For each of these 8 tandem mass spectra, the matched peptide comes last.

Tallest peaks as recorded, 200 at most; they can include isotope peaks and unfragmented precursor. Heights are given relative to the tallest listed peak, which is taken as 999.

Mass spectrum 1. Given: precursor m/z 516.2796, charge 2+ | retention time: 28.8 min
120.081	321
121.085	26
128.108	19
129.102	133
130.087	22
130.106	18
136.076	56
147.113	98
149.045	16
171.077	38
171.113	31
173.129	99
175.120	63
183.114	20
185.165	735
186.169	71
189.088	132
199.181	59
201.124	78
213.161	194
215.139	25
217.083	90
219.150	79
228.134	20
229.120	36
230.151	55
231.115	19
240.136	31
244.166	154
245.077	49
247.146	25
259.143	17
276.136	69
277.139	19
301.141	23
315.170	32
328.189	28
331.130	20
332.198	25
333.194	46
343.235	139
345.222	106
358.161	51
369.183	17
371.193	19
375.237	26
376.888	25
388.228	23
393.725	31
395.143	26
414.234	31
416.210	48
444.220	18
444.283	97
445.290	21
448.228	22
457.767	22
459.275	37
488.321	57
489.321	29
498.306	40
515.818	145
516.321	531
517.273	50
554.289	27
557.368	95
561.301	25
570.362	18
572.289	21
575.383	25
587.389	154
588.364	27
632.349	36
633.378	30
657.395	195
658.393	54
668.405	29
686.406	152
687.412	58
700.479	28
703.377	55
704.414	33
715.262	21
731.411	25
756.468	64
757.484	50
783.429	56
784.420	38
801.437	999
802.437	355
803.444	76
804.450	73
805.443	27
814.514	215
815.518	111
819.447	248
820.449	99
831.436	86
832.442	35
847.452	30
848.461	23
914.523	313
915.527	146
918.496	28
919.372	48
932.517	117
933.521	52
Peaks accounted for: 129.102 [y_1-H2O] | 130.087 [y_1-NH3] | 130.106 [y_1-H2O M+1] | 147.113 [y_1] | 173.129 [a_2] | 183.114 [b_2-H2O] | 201.124 [b_2] | 230.151 [a_3] | 240.136 [b_3-H2O] | 333.194 [y_2] | 448.228 [y_3] | 561.301 [y_4] | 632.349 [y_5] | 703.377 [y_6] | 831.436 [y_8] | 832.442 [y_8 M+1]
Suggested sequence: VTGAAAIDWK
ID confidence: good, 90%
Alternatives: nothing close
Error: -0.1 ppm
Matched intensity: 9%

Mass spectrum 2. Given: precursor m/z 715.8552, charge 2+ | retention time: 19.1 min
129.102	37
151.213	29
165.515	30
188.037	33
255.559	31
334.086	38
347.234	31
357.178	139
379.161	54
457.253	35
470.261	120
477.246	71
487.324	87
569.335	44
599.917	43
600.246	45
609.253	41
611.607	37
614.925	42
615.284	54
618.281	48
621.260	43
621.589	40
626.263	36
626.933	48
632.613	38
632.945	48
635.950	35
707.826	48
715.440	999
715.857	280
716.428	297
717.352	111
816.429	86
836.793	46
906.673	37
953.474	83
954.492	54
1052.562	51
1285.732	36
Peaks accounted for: 379.161 [b_3] | 477.246 [y_8^2] | 615.284 [b_5] | 618.281 [y_5] | 715.857 [precursor^2] | 816.429 [y_7] | 953.474 [y_8] | 1052.562 [y_9]
Suggested sequence: SYQVHVVGEQER
ID confidence: good, 90%
Alternatives: nothing close
Error: +0.6 ppm
Matched intensity: 21%

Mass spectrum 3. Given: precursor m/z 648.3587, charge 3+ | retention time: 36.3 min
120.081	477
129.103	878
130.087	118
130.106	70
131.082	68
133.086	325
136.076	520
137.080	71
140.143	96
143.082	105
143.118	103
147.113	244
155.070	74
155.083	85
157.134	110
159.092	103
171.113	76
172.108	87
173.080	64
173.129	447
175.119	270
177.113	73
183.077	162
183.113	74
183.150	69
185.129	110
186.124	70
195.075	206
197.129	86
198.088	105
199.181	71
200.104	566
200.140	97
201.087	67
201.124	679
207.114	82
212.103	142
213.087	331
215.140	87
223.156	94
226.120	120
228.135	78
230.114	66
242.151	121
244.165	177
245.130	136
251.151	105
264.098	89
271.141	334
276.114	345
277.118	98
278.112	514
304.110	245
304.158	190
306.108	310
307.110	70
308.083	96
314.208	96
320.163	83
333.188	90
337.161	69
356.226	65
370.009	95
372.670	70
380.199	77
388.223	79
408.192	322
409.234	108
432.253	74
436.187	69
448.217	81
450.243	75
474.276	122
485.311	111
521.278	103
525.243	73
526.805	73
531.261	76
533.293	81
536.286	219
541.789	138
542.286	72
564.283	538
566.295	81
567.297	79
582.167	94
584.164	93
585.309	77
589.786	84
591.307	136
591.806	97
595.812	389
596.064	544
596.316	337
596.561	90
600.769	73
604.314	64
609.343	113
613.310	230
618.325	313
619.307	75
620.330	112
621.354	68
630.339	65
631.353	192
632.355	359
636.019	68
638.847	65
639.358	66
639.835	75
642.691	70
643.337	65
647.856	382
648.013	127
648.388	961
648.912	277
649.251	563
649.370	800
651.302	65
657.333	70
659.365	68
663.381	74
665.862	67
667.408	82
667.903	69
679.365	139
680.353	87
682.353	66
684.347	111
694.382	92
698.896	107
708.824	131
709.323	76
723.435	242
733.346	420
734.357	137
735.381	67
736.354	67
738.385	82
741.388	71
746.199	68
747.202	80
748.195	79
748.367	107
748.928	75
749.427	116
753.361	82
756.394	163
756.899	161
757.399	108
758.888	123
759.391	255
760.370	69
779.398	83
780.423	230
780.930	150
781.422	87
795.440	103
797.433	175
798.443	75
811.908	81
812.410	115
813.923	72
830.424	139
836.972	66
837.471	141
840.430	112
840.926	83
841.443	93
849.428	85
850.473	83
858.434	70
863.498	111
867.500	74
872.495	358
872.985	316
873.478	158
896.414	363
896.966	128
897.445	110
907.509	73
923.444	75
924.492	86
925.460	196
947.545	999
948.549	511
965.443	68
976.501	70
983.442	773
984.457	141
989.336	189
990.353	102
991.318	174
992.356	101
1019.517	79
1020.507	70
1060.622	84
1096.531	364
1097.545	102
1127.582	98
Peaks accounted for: 136.076 [imm Y] | 137.080 [imm Y M+1] | 172.108 [a_2] | 175.119 [y_1] | 183.077 [b_2-NH3] | 200.104 [b_2] | 226.120 [PGA internal] | 242.151 [GAL internal] | 271.141 [b_3] | 314.208 [LSL internal] | 337.161 [AAGH internal] | 409.234 [y_3] | 474.276 [y_9^2] | 609.343 [y_5] | 618.325 [b_6] | 642.691 [precursor-NH3^3] | 663.381 [y_13^2] | 698.896 [y_14^2] | 780.423 [y_15^2] | 780.930 [y_15^2 M+1] | 836.972 [y_16^2] | 872.495 [y_17^2] | 947.545 [y_9] | 948.549 [y_9 M+1] | 1060.622 [y_10]
Suggested sequence: AQALYAAGHIPGALSLPHR
ID confidence: firm, 99%
Alternatives: nothing close
Error: +0.3 ppm
Matched intensity: 17%

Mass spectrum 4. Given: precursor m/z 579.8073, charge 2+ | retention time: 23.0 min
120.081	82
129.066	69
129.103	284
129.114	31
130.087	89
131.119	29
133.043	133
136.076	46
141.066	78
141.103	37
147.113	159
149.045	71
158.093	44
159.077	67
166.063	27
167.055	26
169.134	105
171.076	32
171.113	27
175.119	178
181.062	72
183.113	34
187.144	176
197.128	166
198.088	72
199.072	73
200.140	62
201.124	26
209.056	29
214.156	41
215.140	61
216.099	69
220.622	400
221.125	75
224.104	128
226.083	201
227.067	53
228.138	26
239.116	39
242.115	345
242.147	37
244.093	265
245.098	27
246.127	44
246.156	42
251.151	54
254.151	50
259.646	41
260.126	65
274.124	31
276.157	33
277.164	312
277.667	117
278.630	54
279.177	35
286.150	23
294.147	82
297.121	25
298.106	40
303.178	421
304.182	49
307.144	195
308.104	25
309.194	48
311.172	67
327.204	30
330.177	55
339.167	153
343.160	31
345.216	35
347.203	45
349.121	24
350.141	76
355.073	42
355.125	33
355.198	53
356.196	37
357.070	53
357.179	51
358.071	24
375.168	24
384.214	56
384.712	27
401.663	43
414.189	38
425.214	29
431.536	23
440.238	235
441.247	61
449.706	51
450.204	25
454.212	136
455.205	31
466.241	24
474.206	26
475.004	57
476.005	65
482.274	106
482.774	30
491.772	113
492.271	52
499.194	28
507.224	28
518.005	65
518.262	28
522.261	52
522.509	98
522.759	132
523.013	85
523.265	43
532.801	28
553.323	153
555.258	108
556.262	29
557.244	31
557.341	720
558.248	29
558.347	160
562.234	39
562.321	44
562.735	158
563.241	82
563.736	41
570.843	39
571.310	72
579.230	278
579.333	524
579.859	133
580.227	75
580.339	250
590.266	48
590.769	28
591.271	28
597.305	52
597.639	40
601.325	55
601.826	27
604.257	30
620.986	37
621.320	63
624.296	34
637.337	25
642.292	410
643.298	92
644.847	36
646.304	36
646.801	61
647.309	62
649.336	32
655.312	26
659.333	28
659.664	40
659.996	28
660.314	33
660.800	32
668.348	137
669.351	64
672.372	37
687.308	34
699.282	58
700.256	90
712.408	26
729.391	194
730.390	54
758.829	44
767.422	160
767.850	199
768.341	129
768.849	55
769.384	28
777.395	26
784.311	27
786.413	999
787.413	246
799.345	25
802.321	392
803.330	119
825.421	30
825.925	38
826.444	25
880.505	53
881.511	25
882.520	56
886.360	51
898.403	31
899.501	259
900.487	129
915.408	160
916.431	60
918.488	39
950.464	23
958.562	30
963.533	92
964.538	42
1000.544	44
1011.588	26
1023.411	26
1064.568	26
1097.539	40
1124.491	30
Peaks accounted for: 129.114 [imm R] | 141.066 [b_2-H2O] | 158.093 [y_1-NH3] | 159.077 [b_2] | 175.119 [y_1] | 242.115 [b_3-H2O] | 246.156 [y_2] | 260.126 [b_3] | 330.177 [y_3-NH3] | 343.160 [LGGD internal] | 347.203 [y_3] | 355.198 [b_4-H2O] | 356.196 [y_7-H2O^2] | 441.247 [y_9-H2O^2] | 491.772 [y_10-H2O^2] | 492.271 [y_10-H2O^2 M+1] | 557.341 [y_5] | 558.347 [y_5 M+1] | 672.372 [y_6] | 729.391 [y_7] | 730.390 [y_7 M+1] | 769.384 [y_8-NH3] | 786.413 [y_8] | 787.413 [y_8 M+1] | 899.501 [y_9] | 1000.544 [y_10]
Suggested sequence: ASTLGGDPITAR
ID confidence: firm, 99%
Alternatives: nothing close
Error: -3.5 ppm
Matched intensity: 23%

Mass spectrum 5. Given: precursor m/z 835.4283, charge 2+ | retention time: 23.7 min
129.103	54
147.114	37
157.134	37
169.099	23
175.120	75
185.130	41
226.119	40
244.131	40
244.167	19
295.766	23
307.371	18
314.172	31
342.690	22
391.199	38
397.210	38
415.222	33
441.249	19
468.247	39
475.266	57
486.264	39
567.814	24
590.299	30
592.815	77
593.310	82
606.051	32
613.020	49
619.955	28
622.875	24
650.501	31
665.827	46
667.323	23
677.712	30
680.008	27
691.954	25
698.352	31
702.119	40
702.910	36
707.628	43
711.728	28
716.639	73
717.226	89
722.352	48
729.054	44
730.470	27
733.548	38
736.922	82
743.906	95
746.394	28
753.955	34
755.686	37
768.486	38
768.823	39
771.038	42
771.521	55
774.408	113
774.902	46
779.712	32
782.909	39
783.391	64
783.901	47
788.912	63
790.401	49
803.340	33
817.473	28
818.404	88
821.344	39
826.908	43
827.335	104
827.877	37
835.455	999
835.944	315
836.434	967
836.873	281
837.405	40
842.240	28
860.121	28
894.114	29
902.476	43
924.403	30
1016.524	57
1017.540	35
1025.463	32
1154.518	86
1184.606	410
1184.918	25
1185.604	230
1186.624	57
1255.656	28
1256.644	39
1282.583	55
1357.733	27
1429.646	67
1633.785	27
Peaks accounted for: 157.134 [a_2] | 175.120 [y_1] | 185.130 [b_2] | 314.172 [b_3] | 397.210 [b_4-H2O] | 415.222 [b_4] | 468.247 [b_5-H2O] | 475.266 [y_4] | 486.264 [b_5] | 590.299 [y_5] | 592.815 [y_12^2] | 774.408 [y_7] | 826.908 [precursor-NH3^2] | 902.476 [y_9] | 1016.524 [y_10] | 1184.606 [y_12] | 1185.604 [y_12 M+1] | 1255.656 [y_13]
Suggested sequence: ALETAPANGAALDAQTR
ID confidence: firm, 99%
Alternatives: nothing close
Error: -0.6 ppm
Matched intensity: 20%

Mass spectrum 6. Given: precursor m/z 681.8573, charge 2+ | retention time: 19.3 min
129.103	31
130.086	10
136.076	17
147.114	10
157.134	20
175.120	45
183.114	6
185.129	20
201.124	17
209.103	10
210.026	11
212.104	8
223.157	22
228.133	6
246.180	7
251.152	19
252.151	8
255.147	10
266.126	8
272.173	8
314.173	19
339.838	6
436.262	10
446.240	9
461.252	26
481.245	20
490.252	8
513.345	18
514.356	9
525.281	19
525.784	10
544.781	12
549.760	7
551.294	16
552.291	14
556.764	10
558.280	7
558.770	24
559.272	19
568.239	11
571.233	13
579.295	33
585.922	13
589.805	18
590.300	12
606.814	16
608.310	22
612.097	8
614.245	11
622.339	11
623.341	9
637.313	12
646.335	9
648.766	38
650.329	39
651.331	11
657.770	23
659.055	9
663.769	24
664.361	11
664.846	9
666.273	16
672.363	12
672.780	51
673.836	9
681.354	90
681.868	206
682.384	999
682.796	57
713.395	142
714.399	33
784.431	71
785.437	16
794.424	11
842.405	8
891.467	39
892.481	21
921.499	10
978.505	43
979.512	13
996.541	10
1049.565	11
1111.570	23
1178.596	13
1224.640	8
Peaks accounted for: 157.134 [a_2] | 175.120 [y_1] | 185.129 [b_2] | 209.103 [HA internal] | 228.133 [AGV internal] | 266.126 [AGH internal] | 314.173 [b_3] | 461.252 [y_9^2] | 481.245 [y_10-NH3^2] | 525.281 [y_11^2] | 525.784 [y_11^2 M+1] | 551.294 [a_6] | 579.295 [b_6] | 589.805 [y_12^2] | 646.335 [y_13^2] | 650.329 [b_7] | 651.331 [b_7 M+1] | 681.868 [precursor^2] | 713.395 [y_7] | 714.399 [y_7 M+1] | 784.431 [y_8] | 785.437 [y_8 M+1] | 921.499 [y_9] | 978.505 [y_10] | 979.512 [y_10 M+1] | 1049.565 [y_11] | 1178.596 [y_12]
Suggested sequence: ALEAGHAPAGVVDR
ID confidence: firm, 99%
Alternatives: nothing close
Error: -3.8 ppm
Matched intensity: 31%

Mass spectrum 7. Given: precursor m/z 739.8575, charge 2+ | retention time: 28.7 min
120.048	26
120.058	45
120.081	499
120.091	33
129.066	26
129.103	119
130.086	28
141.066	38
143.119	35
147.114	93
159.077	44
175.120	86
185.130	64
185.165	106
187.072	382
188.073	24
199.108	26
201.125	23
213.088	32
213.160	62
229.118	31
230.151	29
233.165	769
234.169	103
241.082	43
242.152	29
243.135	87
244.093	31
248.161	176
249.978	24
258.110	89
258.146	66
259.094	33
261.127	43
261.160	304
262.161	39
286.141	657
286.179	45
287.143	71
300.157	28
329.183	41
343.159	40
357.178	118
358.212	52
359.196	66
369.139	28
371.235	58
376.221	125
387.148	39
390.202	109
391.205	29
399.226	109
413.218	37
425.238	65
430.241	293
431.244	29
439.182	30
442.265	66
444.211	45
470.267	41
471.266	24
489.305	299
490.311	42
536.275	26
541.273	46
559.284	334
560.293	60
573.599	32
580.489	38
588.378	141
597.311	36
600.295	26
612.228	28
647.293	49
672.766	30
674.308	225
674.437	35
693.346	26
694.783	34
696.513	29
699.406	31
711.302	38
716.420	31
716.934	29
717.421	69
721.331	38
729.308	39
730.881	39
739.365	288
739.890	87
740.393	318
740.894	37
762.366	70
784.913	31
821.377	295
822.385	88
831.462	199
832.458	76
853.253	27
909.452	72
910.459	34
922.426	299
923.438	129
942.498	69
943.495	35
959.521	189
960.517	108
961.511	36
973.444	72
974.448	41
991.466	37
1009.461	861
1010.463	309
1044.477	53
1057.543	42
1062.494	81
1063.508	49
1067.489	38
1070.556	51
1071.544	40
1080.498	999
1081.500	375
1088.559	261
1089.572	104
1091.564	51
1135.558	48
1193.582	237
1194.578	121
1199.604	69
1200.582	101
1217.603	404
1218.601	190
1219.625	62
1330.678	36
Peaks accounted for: 120.081 [imm F] | 159.077 [a_2] | 175.120 [y_1] | 185.130 [IA internal] | 185.165 [VI-CO internal] | 187.072 [b_2] | 188.073 [b_2 M+1] | 201.125 [EV-CO internal] | 213.160 [VI internal] | 229.118 [EV internal] | 258.146 [a_3] | 286.141 [b_3] | 287.143 [b_3 M+1] | 399.226 [b_4] | 413.218 [y_4-NH3] | 430.241 [y_4] | 431.244 [y_4 M+1] | 442.265 [a_5] | 470.267 [b_5] | 471.266 [b_5 M+1] | 541.273 [y_5-H2O] | 559.284 [y_5] | 674.308 [y_6] | 821.377 [y_7] | 822.385 [y_7 M+1] | 922.426 [y_8] | 923.438 [y_8 M+1] | 1009.461 [y_9] | 1010.463 [y_9 M+1] | 1062.494 [y_10-H2O] | 1080.498 [y_10] | 1081.500 [y_10 M+1] | 1193.582 [y_11] | 1194.578 [y_11 M+1]
Suggested sequence: GEVIASTFDEPASR
ID confidence: firm, 99%
Alternatives: nothing close
Error: -3.0 ppm
Matched intensity: 47%

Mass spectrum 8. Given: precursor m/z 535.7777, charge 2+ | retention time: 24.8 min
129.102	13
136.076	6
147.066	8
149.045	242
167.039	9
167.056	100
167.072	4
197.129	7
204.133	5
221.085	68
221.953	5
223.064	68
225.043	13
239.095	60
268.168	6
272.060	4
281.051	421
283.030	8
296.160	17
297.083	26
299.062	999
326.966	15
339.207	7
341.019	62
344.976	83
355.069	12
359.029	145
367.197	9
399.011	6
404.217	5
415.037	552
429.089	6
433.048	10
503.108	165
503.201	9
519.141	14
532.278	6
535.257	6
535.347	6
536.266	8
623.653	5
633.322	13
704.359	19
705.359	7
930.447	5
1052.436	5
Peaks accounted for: 129.102 [y_1-H2O] | 197.129 [a_2] | 204.133 [y_2] | 268.168 [a_3] | 296.160 [b_3] | 367.197 [b_4] | 404.217 [y_4] | 532.278 [y_5] | 633.322 [y_6] | 704.359 [y_7] | 705.359 [y_7 M+1]
Suggested sequence: (-17.03)-QLAAATQAEGK
ID confidence: good, 90%
Alternatives: nothing close
Error: +0.4 ppm
Matched intensity: 3%

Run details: The digest was prepared with trypsin. Run on LTQ Orbitrap Elite, fragmented with HCD.